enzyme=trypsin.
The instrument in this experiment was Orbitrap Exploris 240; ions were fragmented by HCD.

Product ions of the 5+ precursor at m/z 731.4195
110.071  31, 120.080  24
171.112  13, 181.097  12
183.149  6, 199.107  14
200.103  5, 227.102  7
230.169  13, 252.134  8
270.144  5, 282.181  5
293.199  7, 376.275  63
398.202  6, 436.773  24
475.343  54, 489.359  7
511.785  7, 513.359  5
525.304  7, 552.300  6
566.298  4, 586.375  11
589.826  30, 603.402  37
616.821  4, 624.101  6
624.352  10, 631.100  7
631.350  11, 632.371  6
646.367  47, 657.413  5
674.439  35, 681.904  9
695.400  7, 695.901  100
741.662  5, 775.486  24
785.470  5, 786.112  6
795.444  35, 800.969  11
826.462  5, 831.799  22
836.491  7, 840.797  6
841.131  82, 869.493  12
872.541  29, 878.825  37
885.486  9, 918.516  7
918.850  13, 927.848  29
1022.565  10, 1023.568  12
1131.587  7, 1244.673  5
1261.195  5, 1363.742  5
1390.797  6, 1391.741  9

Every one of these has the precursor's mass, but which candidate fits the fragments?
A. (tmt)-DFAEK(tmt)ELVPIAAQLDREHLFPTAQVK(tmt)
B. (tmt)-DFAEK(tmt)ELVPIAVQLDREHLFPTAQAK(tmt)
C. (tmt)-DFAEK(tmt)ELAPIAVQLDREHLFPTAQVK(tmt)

It's A: (tmt)-DFAEK(tmt)ELVPIAAQLDREHLFPTAQVK(tmt). A count of matched b and y ions gives 19 for A, 8 for B and 15 for C.

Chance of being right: 0.99
Ion assignments:
376.275: y1
475.343: y2
603.402: y3
674.439: y4
775.486: y5
872.541: y6
436.773: y6^2+
525.304: b5^2+
589.826: b6^2+
646.367: b7^2+
1390.797: b8
695.901: b8^2+
800.969: b10^2+
836.491: b11^2+
795.444: b17^3+
1261.195: b18^2+
841.131: b18^3+
878.825: b19^3+
927.848: b20^3+
586.375: y3-NH3
657.413: y4-NH3
826.462: y12-H2O^2+
171.112: int PT-CO
181.097: int PT-H2O
199.107: int PT
200.103: int AQ
252.134: int PTA-H2O
270.144: int PTA
282.181: int PIA
398.202: int PTAQ
110.071: imm. H
120.080: imm. F
230.169: whole tag